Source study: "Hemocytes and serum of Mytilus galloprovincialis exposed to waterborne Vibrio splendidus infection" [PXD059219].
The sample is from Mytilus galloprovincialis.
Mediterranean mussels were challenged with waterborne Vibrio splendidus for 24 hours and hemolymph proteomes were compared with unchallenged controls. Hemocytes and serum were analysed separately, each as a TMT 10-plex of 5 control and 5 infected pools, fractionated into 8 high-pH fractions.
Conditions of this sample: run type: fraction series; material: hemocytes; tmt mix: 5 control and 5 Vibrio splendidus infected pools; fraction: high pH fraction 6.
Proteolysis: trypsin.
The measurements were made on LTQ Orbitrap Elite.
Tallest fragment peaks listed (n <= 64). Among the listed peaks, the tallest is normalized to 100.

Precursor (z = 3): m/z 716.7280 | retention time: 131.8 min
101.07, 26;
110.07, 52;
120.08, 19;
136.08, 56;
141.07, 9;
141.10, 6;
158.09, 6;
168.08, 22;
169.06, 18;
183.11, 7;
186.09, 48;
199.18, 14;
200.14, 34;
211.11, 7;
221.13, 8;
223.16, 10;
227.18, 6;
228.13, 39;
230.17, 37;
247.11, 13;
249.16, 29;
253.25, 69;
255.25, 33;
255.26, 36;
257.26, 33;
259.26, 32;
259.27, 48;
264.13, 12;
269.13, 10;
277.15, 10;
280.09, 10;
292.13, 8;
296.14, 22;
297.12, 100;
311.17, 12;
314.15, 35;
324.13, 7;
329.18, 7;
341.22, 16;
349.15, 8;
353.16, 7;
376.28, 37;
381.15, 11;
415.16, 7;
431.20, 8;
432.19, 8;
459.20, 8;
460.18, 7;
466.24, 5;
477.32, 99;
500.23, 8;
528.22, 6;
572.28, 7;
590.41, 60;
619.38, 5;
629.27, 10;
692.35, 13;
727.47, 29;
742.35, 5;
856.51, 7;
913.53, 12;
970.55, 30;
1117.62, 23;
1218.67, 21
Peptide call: QGQYIINITFGGEHITK[TMT6plex] - secure, 99%
Mods: a TMT 6/10/11-plex tag on K17
Theoretical neutral mass: 2147.1578 Da
Share of listed intensity explained: 71%
Cleavages seen: 11 of 16
Protein's organism: Mytilus galloprovincialis
Order not shown by the fragments: Q1-G2, Y4-I8
Peak assignments:
101.07, 26 [a1];
110.07, 52 [Imm-H];
120.08, 19 [Imm-F];
136.08, 56 [Imm-Y];
141.07, 9 [?];
141.10, 6 [?];
158.09, 6 [a2];
168.08, 22 [b2-H2O];
169.06, 18 [b2-NH3];
183.11, 7 [?];
186.09, 48 [b2];
199.18, 14 [internal II-CO];
200.14, 34 [internal IN-CO];
211.11, 7 [?];
221.13, 8 [?];
223.16, 10 [?];
227.18, 6 [internal II];
228.13, 39 [internal IN];
230.17, 37 [intact tag];
247.11, 13 [?];
249.16, 29 [internal YI-CO];
253.25, 69 [?];
255.25, 33 [?];
255.26, 36 [?];
257.26, 33 [?];
259.26, 32 [?];
259.27, 48 [?];
264.13, 12 [internal QY-CO];
269.13, 10 [?];
277.15, 10 [internal YI];
280.09, 10 [?];
292.13, 8 [internal QY];
296.14, 22 [b3-H2O];
297.12, 100 [b3-NH3];
311.17, 12 [internal NIT-H2O];
314.15, 35 [b3];
324.13, 7 [internal GEH];
329.18, 7 [internal NIT];
341.22, 16 [internal IIN];
349.15, 8 [internal GQY];
353.16, 7 [?];
376.28, 37 [y1];
381.15, 11 [internal GGEH];
415.16, 7 [?];
431.20, 8 [?];
432.19, 8 [?];
459.20, 8 [b4-H2O];
460.18, 7 [b4-NH3];
466.24, 5 [?];
477.32, 99 [y2];
500.23, 8 [?];
528.22, 6 [?];
572.28, 7 [b5-H2O];
590.41, 60 [y3];
619.38, 5 [?];
629.27, 10 [?];
692.35, 13 [?];
727.47, 29 [y4];
742.35, 5 [?];
856.51, 7 [y5];
913.53, 12 [y6];
970.55, 30 [y7];
1117.62, 23 [y8];
1218.67, 21 [y9]